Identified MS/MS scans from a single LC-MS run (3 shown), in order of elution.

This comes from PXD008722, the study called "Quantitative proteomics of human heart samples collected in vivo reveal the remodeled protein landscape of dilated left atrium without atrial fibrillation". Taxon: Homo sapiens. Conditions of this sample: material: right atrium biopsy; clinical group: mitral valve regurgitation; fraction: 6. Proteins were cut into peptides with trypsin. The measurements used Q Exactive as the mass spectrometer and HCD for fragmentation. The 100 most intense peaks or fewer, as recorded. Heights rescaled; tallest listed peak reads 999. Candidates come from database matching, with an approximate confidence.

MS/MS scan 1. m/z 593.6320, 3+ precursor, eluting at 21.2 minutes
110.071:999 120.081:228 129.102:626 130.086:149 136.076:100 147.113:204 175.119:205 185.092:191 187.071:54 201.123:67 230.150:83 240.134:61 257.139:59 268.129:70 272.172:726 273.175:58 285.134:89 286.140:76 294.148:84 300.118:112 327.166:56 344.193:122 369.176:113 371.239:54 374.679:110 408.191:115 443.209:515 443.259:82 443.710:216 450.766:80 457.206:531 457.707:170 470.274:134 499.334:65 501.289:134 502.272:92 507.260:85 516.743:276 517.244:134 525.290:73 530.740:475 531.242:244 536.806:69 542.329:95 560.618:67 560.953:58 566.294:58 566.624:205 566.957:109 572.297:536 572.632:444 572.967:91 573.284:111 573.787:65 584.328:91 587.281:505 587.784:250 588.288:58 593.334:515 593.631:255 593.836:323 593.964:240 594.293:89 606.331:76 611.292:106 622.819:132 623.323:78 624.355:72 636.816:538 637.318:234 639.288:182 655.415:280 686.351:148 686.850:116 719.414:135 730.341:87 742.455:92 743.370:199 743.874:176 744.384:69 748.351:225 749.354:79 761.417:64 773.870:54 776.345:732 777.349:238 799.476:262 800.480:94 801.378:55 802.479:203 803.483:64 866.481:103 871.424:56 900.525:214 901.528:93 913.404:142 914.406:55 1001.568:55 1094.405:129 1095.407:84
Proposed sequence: YREW[Trp->Kynurenin]HHFLVVNM[Oxidation]K (0.90)
Peak annotations: [(110.071, "imm. H"), (776.345, "b5"), (129.102, "y1-H2O"), (636.816, "b9²⁺"), (572.297, "prec-CH4SO³⁺"), (457.206, "b6²⁺"), (587.281, "b8²⁺"), (530.740, "b7²⁺"), (572.632, "prec-CH4SO³⁺ isotope"), (655.415, "y6-CH4SO"), (593.631, "prec³⁺"), (587.784, "b8²⁺ isotope"), (531.242, "b7²⁺ isotope"), (593.964, "prec³⁺ isotope"), (777.349, "b5 isotope"), (637.318, "b9²⁺ isotope"), (120.081, "imm. F"), (748.351, "a5"), (147.113, "y1"), (802.479, "y7-CH4SO"), (743.370, "b11²⁺"), (639.288, "b4"), (743.874, "b11²⁺ isotope"), (457.707, "b6²⁺ isotope"), (130.086, "y1-NH3"), (686.351, "b10²⁺"), (913.404, "b6"), (719.414, "y6"), (470.274, "y8-CH4SO²⁺"), (344.193, "y3-CH4SO"), (686.850, "b10²⁺ isotope"), (408.191, "y3"), (611.292, "a4"), (866.481, "y7"), (136.076, "imm. Y"), (542.329, "y5-CH4SO"), (502.272, "y8²⁺"), (572.967, "prec-CH4SO³⁺ 2nd isotope"), (285.134, "internal HF"), (594.293, "prec³⁺ 2nd isotope"), (507.260, "y4"), (294.148, "y2"), (230.150, "y2-CH4SO"), (443.259, "y4-CH4SO"), (749.354, "a5 isotope"), (606.331, "y5"), (803.483, "y7-CH4SO isotope"), (257.139, "internal HF-CO"), (588.288, "b8²⁺ 2nd isotope"), (914.406, "b6 isotope")]

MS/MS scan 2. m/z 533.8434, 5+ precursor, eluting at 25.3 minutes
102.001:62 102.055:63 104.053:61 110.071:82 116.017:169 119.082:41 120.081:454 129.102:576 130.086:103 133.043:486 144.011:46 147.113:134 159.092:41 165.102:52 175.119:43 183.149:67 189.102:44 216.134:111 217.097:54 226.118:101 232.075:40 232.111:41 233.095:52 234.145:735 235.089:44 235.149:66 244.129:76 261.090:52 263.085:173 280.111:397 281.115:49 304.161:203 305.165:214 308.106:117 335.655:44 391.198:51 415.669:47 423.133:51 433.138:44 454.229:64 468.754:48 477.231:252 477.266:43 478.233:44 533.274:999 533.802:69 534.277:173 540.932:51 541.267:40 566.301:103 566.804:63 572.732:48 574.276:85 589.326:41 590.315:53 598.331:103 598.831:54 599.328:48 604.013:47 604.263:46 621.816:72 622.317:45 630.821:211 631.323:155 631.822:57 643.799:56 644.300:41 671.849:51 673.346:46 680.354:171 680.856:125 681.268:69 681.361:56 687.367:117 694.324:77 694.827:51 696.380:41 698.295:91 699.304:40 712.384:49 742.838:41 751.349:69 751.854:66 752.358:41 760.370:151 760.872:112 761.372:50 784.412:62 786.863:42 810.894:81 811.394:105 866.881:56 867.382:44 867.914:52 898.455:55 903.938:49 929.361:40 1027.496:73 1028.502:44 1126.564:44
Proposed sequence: C[Carbamidomethyl]FDKFC[Carbamidomethyl]ANTC[Carbamidomethyl]VEC[Carbamidomethyl]RKPIGADSK via the M+2 peak (0.99)
Peak annotations: [(234.145, "y2"), (129.102, "y1-H2O"), (133.043, "a1"), (120.081, "imm. F"), (280.111, "a2"), (477.231, "y5"), (630.821, "y11²⁺"), (680.354, "y12²⁺"), (631.323, "y11²⁺ isotope"), (760.370, "y13²⁺"), (147.113, "y1"), (680.856, "y12²⁺ isotope"), (308.106, "b2"), (687.367, "y7"), (760.872, "y13²⁺ isotope"), (216.134, "y2-H2O"), (811.394, "y14²⁺ isotope"), (566.301, "y10²⁺"), (130.086, "y1-NH3"), (698.295, "b5"), (574.276, "internal EC[Carbamidomethyl]RK"), (810.894, "y14²⁺"), (244.129, "internal DK"), (621.816, "y11-H2O²⁺"), (681.268, "b5-NH3"), (235.149, "y2 isotope"), (454.229, "internal PIGAD"), (566.804, "y10²⁺ isotope"), (102.055, "imm. E"), (631.822, "y11²⁺ 2nd isotope"), (681.361, "y12²⁺ 2nd isotope"), (590.315, "y6"), (867.914, "y15²⁺"), (391.198, "internal FDK"), (423.133, "b3"), (540.932, "y14³⁺"), (671.849, "y12-NH3²⁺"), (761.372, "y13²⁺ 2nd isotope"), (281.115, "a2 isotope"), (572.732, "b9²⁺"), (622.317, "y11-H2O²⁺ isotope"), (478.233, "y5 isotope"), (929.361, "b7"), (699.304, "b5 isotope"), (541.267, "y14³⁺ isotope"), (232.075, "internal C[Carbamidomethyl]A")]

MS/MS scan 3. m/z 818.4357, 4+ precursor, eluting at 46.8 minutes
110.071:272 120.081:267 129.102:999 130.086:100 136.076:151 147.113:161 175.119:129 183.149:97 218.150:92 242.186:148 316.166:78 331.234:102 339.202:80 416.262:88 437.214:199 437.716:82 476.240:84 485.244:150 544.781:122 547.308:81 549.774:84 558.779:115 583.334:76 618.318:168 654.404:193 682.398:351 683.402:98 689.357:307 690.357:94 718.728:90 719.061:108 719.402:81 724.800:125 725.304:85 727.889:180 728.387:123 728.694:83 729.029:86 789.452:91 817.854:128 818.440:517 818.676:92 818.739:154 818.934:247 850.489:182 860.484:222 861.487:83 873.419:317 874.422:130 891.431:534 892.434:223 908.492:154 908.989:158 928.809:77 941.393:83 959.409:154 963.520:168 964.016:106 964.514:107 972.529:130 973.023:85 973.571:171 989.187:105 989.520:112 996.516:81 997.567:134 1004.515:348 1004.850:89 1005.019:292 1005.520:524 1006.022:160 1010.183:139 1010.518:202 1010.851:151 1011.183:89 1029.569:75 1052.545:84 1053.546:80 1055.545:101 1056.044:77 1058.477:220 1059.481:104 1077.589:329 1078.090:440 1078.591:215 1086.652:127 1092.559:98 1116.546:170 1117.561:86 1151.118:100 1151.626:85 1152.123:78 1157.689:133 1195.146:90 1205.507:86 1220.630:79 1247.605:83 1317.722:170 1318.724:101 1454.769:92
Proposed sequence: LKEVQM[Oxidation]HSFPLQFTLHC[Carbamidomethyl]ALLANKTDLAK via the M+1 peak (0.95)
Peak annotations: [(129.102, "y1-H2O"), (1078.090, "y19²⁺ isotope"), (1077.589, "y19²⁺"), (110.071, "imm. H"), (120.081, "imm. F"), (860.484, "y8"), (1078.591, "y19²⁺ 2nd isotope"), (1010.518, "y26³⁺ isotope"), (973.571, "y9"), (1317.722, "y12"), (1116.546, "b9"), (963.520, "y17-H2O²⁺"), (147.113, "y1"), (1010.851, "y26³⁺ 2nd isotope"), (485.244, "b8²⁺"), (242.186, "b2"), (1010.183, "y26³⁺"), (1157.689, "y11"), (972.529, "y17²⁺"), (1086.652, "y10"), (558.779, "b9²⁺"), (719.061, "y19³⁺ isotope"), (964.514, "y17-H2O²⁺ 2nd isotope"), (964.016, "y17-H2O²⁺ isotope"), (331.234, "y3"), (1318.724, "y12 isotope"), (130.086, "y1-NH3"), (1151.118, "y20²⁺"), (218.150, "y2"), (789.452, "y7"), (718.728, "y19³⁺"), (1011.183, "y26³⁺ 3rd isotope"), (729.029, "b18³⁺ isotope"), (1151.626, "y20²⁺ isotope"), (973.023, "y17²⁺ isotope"), (549.774, "b9-H2O²⁺"), (476.240, "b8-H2O²⁺"), (728.694, "b18³⁺"), (861.487, "y8 isotope"), (547.308, "y5"), (719.402, "y19³⁺ 2nd isotope"), (339.202, "internal PLQ"), (1152.123, "y20²⁺ 2nd isotope")]